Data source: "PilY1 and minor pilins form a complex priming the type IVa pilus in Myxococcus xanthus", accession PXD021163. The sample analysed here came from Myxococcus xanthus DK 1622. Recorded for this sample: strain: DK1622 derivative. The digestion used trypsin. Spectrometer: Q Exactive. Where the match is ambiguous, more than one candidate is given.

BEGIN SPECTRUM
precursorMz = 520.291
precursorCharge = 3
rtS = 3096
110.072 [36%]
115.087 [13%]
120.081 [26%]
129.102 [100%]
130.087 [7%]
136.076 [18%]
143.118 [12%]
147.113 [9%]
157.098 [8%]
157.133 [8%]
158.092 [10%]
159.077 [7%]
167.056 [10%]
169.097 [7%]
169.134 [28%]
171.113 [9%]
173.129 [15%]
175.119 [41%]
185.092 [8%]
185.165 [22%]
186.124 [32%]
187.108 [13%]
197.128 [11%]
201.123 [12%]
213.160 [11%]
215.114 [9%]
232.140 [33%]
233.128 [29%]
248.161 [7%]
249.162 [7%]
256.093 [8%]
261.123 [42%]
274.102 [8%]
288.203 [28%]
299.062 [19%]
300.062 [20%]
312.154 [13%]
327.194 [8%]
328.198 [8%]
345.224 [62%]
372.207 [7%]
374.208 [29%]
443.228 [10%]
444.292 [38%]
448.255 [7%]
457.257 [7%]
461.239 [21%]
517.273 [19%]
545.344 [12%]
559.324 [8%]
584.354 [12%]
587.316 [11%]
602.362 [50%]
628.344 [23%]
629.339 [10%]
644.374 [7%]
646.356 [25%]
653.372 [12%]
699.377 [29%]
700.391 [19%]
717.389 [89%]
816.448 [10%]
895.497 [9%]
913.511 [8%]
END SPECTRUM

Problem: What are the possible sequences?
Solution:
#1 GKPYLSPVDGTVLGR [confident]

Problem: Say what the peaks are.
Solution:
Y immonium: 136.076
LG-CO internal: 143.118
SP-CO internal: 157.098
y1-NH3: 158.092
GT internal: 159.077
b2-NH3: 169.097
PV-CO internal: 169.134
LG internal: 171.113
LS-CO internal: 173.129
y1: 175.119
SP internal: 185.092
VL-CO internal: 185.165
b2: 186.124
PV internal: 197.128
LS internal: 201.123
VL internal: 213.160
y2-NH3: 215.114
y2: 232.140
PY-CO internal: 233.128
DGT-H2O internal: 256.093
PY internal: 261.123
DGT internal: 274.102
PVD internal: 312.154
y3-NH3: 328.198
y3: 345.224
b7++: 372.207
PYL internal: 374.208
y4: 444.292
y9-H2O++: 448.255
y9++: 457.257
PYLS internal: 461.239
y5: 545.344
b5: 559.324
y6-H2O: 584.354
y6: 602.362
b6-H2O: 628.344
b6: 646.356
y7-H2O: 699.377
y7: 717.389
y9-H2O: 895.497
y9: 913.511

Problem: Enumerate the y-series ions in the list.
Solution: y1, y2, y3, y4, y5, y6, y7 and y9.

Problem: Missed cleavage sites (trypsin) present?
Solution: No.